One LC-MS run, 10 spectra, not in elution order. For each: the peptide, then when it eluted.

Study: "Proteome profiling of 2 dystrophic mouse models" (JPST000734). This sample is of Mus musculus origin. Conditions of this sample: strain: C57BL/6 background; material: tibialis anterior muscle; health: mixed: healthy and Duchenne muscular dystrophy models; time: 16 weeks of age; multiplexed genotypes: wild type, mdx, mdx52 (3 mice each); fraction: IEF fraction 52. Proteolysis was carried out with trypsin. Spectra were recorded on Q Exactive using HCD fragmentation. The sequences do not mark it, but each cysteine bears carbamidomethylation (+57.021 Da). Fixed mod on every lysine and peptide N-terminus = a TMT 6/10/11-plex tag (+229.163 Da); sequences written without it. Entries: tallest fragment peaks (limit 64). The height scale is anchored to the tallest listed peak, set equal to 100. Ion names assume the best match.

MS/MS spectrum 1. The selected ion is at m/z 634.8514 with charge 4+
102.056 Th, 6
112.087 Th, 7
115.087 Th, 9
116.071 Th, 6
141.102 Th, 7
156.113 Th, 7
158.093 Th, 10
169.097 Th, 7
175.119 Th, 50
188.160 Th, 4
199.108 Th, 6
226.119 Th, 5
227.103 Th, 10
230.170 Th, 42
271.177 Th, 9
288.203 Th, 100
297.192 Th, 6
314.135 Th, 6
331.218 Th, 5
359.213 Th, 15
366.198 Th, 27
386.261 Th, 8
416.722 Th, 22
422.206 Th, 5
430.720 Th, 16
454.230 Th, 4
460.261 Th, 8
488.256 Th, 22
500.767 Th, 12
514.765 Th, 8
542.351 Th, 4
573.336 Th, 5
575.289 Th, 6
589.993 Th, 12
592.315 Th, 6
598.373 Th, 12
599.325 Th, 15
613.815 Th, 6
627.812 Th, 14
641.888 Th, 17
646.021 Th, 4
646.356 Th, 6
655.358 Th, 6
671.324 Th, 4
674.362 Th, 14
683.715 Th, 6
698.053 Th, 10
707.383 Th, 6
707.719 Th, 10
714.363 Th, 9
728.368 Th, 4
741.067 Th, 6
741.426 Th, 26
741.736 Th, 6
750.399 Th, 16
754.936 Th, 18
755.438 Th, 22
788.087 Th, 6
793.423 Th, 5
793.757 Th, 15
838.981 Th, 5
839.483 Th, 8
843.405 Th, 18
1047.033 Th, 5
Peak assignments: y2 288.203, y1 175.119, cleaved tag 230.170, b4++ 366.198, y7 741.426, b2 488.256, y12++ isotope 755.438, b5-NH3 843.405, y12++ 754.936, y10++ 641.888, b17+++ 750.399, b5++ 430.720, b12+++ 599.325, b1 359.213, b9++ 627.812, b15+++ 674.362, y9++ 598.373, y1-NH3 158.093, int EP 227.103, b16+++ isotope 707.719, y2-NH3 271.177, b4-NH3 714.363, a2 460.261, y14++ isotope 839.483, b7++ 514.765, int PA-CO 141.102, immonium R-NH3 112.087, int PA 169.097, immonium E 102.056, int PES 314.135, b16+++ 707.383, y17+++ 683.715, b3 575.289, b18+++ 788.087, b14+++ 655.358, int EP-CO 199.108, y14++ 838.981, y5 573.336, int PAG 226.119, a1 331.218, b5-NH3++ 422.206, int SPK 542.351, b10++ 671.324, int PAGVE 454.230
Match: EESREPAPESPKPAGVEIR
How sure: near certain
Retention time: 27.3 min

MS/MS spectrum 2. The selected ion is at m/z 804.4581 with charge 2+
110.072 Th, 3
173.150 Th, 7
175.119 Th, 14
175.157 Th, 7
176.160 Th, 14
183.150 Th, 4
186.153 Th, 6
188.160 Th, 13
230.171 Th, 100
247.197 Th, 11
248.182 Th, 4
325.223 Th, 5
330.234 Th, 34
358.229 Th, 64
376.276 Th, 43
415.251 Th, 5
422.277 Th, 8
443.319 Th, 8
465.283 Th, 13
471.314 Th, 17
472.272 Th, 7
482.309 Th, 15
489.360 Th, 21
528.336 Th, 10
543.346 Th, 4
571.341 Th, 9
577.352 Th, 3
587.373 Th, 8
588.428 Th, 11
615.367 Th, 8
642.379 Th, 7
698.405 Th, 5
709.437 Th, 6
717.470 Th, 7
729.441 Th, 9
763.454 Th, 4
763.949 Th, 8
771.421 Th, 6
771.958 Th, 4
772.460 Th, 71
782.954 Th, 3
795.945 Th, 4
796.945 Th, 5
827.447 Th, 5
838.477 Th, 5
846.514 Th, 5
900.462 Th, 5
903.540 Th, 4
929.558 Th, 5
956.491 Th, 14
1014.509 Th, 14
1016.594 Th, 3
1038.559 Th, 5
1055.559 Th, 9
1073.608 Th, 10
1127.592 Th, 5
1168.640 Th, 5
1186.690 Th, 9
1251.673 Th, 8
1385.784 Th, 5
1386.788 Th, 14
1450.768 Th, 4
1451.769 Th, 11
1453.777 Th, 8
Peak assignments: cleaved tag 230.171, parent-CH4SO++ 772.460, b1 358.229, y1 376.276, a1 330.234, y2 489.360, b2 471.314, b7-CH4SO 956.491, y3 588.428, b3 528.336, y8-CH4SO 1073.608, b8-CH4SO 1055.559, y9-CH4SO 1186.690, a2 443.319, b4 615.367, a4 587.373, y4 717.470, b9-CH4SO 1168.640, b6-CH4SO 827.447, y5-NH3++ 415.251, b5-CH4SO 698.405, y5 846.514, parent-NH3++ 795.945
Match: QLGSM[Oxidation]EEVLK
How sure: near certain
Retention time: 38.6 min

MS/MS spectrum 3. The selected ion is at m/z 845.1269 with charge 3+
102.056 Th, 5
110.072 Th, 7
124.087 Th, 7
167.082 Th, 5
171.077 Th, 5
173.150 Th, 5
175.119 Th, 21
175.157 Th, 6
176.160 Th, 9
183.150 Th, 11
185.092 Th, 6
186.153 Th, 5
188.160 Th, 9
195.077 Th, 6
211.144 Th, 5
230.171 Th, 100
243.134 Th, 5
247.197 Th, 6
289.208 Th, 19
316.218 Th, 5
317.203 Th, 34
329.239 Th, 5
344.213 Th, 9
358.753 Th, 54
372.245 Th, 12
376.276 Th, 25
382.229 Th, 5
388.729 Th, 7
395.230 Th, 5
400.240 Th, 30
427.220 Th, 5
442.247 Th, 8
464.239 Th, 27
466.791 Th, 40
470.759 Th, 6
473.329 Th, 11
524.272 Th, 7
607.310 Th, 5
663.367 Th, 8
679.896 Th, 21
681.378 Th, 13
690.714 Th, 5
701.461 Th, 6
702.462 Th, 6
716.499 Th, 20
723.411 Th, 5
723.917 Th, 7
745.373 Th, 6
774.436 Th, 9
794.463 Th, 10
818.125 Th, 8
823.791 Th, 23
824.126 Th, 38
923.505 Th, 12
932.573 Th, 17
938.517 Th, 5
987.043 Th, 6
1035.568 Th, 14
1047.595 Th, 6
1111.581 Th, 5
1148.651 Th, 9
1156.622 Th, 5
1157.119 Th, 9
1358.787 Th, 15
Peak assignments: cleaved tag 230.171, y4++ 358.753, y6++ 466.791, parent-CH4SO+++ isotope 824.126, b1 317.203, b2-CH4SO 400.240, b2 464.239, parent-CH4SO+++ 823.791, y1 175.119, y10++ 679.896, y4 716.499, a1 289.208, y6 932.573, y10 1358.787, y17++ 1035.568, b5-CH4SO 681.378, b7-CH4SO 923.505, b6-CH4SO 794.463, y8 1148.651, int PPSLE 524.272, y11++ isotope 723.917, b5 745.373, y16++ 987.043, y7 1047.595, y17+++ 690.714, b9-CH4SO 1111.581, int PPSL 395.230, immonium E 102.056, y15++ 938.517, int PSLE 427.220, y11++ 723.411
Match: SM[Oxidation]PPSLETSPITDTDLAKR
How sure: near certain
Retention time: 43.2 min

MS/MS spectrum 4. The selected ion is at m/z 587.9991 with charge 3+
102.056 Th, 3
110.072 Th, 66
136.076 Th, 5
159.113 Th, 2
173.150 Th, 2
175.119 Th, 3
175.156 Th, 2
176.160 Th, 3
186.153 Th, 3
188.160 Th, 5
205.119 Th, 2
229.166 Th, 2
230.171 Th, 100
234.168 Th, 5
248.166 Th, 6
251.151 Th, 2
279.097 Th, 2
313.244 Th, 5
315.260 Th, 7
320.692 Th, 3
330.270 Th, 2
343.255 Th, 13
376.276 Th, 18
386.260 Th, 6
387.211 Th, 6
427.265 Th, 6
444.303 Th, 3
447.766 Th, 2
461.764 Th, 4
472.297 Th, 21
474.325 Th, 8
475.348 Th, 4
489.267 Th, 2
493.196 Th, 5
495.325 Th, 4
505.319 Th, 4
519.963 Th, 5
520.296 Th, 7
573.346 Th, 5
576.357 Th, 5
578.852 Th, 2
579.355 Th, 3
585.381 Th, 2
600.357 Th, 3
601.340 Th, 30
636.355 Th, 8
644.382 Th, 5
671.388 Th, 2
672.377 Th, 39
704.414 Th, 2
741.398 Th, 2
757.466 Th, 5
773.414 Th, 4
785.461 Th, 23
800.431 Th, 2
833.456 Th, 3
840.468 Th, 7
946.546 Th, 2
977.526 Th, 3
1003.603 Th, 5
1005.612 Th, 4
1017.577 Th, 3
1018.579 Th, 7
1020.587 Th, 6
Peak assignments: cleaved tag 230.171, immonium H 110.072, b4 672.377, b3 601.340, b5 785.461, b2 472.297, b1 343.255, int KYD 636.355, y5 840.468, a1 315.260, a3 573.346, a4 644.382, immonium Y 136.076, a5 757.466, b6++ 461.764, int HKYD 773.414, int HK 495.325, a2 444.303, immonium E 102.056, y6 977.526, y2 205.119, y6++ 489.267, int LH 251.151, int YD 279.097
Match: LEEALHKYDSV
How sure: near certain
Retention time: 45.6 min

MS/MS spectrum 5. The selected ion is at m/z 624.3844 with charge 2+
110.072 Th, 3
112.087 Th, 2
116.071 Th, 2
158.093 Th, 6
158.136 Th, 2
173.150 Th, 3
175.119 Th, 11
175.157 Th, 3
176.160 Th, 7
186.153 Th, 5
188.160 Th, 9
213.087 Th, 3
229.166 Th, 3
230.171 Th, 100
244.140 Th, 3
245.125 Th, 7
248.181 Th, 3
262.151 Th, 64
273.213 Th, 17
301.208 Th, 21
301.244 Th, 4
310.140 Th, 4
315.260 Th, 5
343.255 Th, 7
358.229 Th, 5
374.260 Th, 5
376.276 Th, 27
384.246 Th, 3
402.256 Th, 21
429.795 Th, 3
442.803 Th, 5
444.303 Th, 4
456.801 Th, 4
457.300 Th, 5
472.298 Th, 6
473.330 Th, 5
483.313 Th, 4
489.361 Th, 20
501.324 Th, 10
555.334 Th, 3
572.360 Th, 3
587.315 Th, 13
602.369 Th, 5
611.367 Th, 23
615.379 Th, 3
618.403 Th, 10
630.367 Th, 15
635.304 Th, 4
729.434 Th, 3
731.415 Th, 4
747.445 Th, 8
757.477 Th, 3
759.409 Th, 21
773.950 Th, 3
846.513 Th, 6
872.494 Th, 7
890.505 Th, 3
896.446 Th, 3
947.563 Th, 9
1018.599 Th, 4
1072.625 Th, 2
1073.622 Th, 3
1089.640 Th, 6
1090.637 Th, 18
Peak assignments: cleaved tag 230.171, y1 376.276, b5 759.409, b1 301.208, b2 402.256, y2 489.361, a1 273.213, b4 630.367, y3 618.403, b3 501.324, y6 947.563, y4 747.445, b6 872.494, y5 846.513, a3 473.330, a4 602.369, a2 374.260, a5 731.415, b3-H2O 483.313, b2-H2O 384.246, parent-H2O++ 615.379, y4-H2O 729.434
Match: ATVEELK
How sure: near certain
Retention time: 35.3 min

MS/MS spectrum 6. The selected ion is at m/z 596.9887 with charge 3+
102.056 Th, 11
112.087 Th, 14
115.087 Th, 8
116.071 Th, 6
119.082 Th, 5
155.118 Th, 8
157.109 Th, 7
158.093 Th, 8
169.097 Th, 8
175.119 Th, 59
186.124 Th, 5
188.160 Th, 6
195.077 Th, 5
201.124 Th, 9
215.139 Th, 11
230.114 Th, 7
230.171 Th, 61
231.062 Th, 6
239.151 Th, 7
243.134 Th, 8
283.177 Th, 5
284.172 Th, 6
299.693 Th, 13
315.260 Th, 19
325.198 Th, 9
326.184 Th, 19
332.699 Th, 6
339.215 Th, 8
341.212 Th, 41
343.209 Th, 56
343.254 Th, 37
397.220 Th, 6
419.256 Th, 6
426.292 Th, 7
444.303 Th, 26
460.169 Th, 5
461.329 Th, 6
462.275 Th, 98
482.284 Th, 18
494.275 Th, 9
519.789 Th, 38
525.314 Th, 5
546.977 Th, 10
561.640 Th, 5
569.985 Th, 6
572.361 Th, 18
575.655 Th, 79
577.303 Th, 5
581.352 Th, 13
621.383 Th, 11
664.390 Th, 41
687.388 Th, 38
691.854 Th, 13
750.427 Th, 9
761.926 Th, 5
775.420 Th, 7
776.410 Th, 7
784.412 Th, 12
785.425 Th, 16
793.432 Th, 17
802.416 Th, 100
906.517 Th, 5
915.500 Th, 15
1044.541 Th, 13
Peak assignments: b5 802.416, y8-CH4SO++ 462.275, parent-CH4SO+++ 575.655, cleaved tag 230.171, y1 175.119, y3 343.209, b4 687.388, b1 343.254, b2 444.303, a1 315.260, y3-NH3 326.184, y4-NH3 482.284, b3 572.361, b6 915.500, immonium R-NH3 112.087, y5-NH3 581.352, y5++ 299.693, b7 1044.541, b5-H2O 784.412, int LE-CO 215.139, immonium E 102.056, y3-H2O 325.198, y8++ 494.275, y1-NH3 158.093, int LE 243.134, int PA 169.097, b2-H2O 426.292, int TQ 230.114, y1-H2O 157.109, int DD 231.062, int TQDD 460.169
Match: LTQDDLEM[Oxidation]VRPAR
How sure: near certain
Retention time: 35.3 min

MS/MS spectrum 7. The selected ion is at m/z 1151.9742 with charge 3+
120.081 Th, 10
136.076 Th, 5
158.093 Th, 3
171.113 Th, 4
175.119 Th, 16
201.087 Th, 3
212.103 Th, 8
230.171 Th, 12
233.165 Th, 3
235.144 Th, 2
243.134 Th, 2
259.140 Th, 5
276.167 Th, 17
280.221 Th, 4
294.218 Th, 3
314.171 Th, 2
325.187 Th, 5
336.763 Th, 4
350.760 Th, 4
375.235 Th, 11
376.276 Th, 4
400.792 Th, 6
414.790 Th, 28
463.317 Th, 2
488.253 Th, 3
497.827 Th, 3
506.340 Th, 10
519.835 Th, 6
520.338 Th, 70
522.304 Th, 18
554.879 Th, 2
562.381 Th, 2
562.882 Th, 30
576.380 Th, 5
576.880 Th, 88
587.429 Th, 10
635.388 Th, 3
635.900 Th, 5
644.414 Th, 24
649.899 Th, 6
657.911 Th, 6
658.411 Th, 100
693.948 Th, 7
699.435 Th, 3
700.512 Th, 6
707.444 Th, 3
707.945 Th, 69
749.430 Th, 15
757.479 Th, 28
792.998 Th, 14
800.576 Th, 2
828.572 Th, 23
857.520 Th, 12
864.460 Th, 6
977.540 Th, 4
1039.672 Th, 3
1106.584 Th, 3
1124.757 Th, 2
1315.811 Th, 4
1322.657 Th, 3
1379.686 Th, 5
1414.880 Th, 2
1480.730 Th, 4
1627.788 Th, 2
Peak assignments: b7++ 658.411, b6++ 576.880, b5++ 520.338, b8++ 707.945, b9++ 757.479, b3++ 414.790, b3 828.572, y4 522.304, y2 276.167, y1 175.119, y6 749.430, b10++ 792.998, cleaved tag 230.171, b11++ 857.520, y3 375.235, immonium F 120.081, b1 587.429, int PN 212.103, b2 700.512, b7-NH3++ 649.899, y7 864.460, y12 1379.686, immonium Y 136.076, y2-NH3 259.140, int PNL 325.187, b2++ 350.760, y8 977.540, y13 1480.730, int VA 171.113, b7 1315.811, int AE 201.087, y9 1106.584, y5 635.388, b1++ 294.218, y1-NH3 158.093, b8-NH3++ 699.435, b5 1039.672, int PNLY 488.253, y11 1322.657, b8 1414.880, int AEL 314.171, a3 800.576, y14 1627.788, int EL 243.134, b4++ 463.317
Match: KLQPNLYVVAELFTGSEELDNIFVTR
How sure: near certain
Retention time: 61.2 min

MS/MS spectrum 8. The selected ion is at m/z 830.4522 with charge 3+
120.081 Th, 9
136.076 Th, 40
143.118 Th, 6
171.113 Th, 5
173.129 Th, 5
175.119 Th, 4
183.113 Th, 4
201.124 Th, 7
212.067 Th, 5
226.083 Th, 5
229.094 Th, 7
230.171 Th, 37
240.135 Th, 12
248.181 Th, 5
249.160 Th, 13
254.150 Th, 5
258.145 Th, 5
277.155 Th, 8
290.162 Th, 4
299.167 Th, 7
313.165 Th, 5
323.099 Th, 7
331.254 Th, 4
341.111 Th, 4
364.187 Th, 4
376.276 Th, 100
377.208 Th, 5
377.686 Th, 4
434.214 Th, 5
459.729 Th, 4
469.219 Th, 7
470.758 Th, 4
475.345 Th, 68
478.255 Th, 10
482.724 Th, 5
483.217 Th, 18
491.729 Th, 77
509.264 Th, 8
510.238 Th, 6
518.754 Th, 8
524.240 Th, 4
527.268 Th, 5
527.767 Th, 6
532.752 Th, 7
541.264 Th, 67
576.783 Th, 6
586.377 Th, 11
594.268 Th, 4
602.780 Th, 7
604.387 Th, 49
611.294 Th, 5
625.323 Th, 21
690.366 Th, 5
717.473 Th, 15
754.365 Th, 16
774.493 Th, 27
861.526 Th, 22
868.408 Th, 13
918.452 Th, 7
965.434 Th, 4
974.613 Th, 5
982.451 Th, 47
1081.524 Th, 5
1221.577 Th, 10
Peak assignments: y1 376.276, y2 475.345, y3 604.387, b6 982.451, immonium Y 136.076, cleaved tag 230.171, y5 774.493, y6 861.526, b3 625.323, b4 754.365, y4 717.473, int LY-CO 249.160, b5 868.408, int VAS-H2O 240.135, y3-H2O 586.377, b9-H2O 1221.577, b2 478.255, immonium F 120.081, int LY 277.155, int SL 201.124, int NN 229.094, b6-CH4SO 918.452, int VA-CO 143.118, int VAS 258.145, b7 1081.524, int VA 171.113, b1 377.208, int SL-CO 173.129, y7 974.613, b4-CH4SO 690.366, int SLY 364.187, b6-NH3 965.434, int SL-H2O 183.113
Match: M[Oxidation]TFENNVASLYLSGIEVK
How sure: near certain
Retention time: 57.7 min

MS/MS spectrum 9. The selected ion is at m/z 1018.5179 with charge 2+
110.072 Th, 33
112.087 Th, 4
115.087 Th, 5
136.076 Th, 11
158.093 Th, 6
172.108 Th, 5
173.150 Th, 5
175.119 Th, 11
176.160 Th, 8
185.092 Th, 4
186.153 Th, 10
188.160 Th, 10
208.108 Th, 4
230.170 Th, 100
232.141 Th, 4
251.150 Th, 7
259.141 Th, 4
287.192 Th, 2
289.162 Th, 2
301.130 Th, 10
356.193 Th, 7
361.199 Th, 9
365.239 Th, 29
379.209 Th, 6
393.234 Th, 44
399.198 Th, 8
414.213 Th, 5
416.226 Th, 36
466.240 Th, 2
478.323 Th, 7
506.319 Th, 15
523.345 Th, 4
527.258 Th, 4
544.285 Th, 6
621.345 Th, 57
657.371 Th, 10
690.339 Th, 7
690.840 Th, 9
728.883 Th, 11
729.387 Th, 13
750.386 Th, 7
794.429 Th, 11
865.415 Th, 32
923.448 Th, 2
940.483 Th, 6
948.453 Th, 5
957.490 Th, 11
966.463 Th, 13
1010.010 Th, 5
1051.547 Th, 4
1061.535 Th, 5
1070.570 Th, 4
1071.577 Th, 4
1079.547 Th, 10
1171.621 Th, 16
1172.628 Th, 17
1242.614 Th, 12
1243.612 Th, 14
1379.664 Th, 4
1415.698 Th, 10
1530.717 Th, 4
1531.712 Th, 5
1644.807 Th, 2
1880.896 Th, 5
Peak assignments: cleaved tag 230.170, b3 621.345, b1 393.234, y4 416.226, immonium H 110.072, b5 865.415, a1 365.239, y10 isotope 1172.628, y10 1171.621, b2 506.319, b8 isotope 1243.612, b6 966.463, b8 1242.614, y1 175.119, y8 957.490, immonium Y 136.076, y7 794.429, y6 657.371, int YH 301.130, b7 1079.547, y12 1415.698, b9++ isotope 690.840, y4-NH3 399.198, int HL 251.150, b9++ 690.339, b4 750.386, a2 478.323, y5 544.285, int HLQ 379.209, y1-NH3 158.093, b6-H2O 948.453, int IYH 414.213, y13 isotope 1531.712, parent-NH3++ 1010.010, b7-H2O 1061.535, y5-NH3 527.258, y13 1530.717, y2 232.141, a7 1051.547, y9 isotope 1071.577, immonium R-NH3 112.087, b9 1379.664, y9 1070.570, int PS 185.092
Match: YLDEDTIYHLQPSGR
How sure: near certain
Retention time: 45.1 min

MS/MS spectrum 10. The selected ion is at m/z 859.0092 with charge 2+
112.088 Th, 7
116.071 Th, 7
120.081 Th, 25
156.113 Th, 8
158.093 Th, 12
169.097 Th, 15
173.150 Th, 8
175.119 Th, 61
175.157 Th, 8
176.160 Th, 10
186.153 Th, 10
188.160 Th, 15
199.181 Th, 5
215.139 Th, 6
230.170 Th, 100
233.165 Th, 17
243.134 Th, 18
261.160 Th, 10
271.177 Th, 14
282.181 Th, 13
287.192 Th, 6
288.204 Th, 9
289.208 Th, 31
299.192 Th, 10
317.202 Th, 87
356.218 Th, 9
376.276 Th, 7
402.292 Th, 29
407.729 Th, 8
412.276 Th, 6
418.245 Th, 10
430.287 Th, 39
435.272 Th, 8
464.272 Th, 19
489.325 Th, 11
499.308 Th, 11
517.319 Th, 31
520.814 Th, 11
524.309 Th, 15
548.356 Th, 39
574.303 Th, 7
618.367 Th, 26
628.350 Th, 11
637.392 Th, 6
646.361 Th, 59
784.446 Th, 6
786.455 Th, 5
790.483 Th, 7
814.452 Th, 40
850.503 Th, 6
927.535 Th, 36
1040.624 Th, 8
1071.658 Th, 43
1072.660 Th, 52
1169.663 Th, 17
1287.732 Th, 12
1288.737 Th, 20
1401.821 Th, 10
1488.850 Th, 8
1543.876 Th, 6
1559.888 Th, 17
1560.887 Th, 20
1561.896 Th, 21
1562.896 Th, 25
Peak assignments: cleaved tag 230.170, b1 317.202, y1 175.119, b4 646.361, y9 isotope 1072.660, y9 1071.658, b6 814.452, b2 430.287, y4 548.356, b7 927.535, b3 517.319, a1 289.208, a2 402.292, a4 618.367, immonium F 120.081, int LE 243.134, b9 1169.663, int IF-CO 233.165, int PA 169.097, int PALLE 524.309, y2-NH3 271.177, int PAL 282.181, y1-NH3 158.093, y11 1287.732, b4-H2O 628.350, a3 489.325, b3-H2O 499.308, y3-NH3 418.245, int IF 261.160, int LLE 356.218, y2 288.204, b8 1040.624, y3 435.272, y6 790.483, immonium R-NH3 112.088, b2-H2O 412.276, parent-NH3++ 850.503, int PALLEI 637.392, int LE-CO 215.139, a6 786.455
Match: SISEPALLEIFLR
How sure: near certain
Retention time: 60.9 min